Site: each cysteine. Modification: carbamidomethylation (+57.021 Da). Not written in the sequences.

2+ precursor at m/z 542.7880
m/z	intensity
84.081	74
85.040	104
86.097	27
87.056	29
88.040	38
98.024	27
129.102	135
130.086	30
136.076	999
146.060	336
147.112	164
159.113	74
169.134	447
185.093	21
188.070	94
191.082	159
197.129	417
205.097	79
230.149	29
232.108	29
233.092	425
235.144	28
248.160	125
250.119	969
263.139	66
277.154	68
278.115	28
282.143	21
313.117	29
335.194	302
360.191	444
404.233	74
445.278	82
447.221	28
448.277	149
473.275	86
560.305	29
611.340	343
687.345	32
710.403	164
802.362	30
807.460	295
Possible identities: {"NYPVYLSTK": 0.99}
Calculated mass: 1083.5601 Da; Explained intensity: 77%; Bonds covered: 7 of 8; Order not fixed by the main ion series: N1-Y2
Explained peaks: 84.08 imm K-NH3; 86.10 imm L/I; 87.06 a1; 129.10 y1-H2O; 130.09 y1-NH3; 136.08 imm Y; 147.11 y1; 169.13 PV-CO internal; 197.13 PV internal; 230.15 y2-H2O; 235.14 VY-CO internal; 248.16 y2; 250.12 a2; 263.14 VY internal; 277.15 YL internal; 278.12 b2; 335.19 y3; 360.19 YPV internal; 404.23 y7++; 448.28 y4; 473.28 PVYL internal; 560.31 PVYLS internal; 611.34 y5; 710.40 y6; 807.46 y7

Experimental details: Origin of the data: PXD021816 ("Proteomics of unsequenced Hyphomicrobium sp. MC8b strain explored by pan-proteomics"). Biological source: Hyphomicrobium sp. MC8b. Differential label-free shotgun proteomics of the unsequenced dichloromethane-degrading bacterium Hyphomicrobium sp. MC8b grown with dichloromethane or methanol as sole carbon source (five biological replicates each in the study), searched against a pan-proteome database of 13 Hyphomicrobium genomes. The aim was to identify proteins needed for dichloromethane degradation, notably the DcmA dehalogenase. Recorded for this sample: strain: MC8b; material: cells; medium: mineral minimal medium; time: exponential phase; genome: PRJEB40967. The protein sample was treated with trypsin for digestion. The mass spectrometer used for acquisition was Q Exactive HF.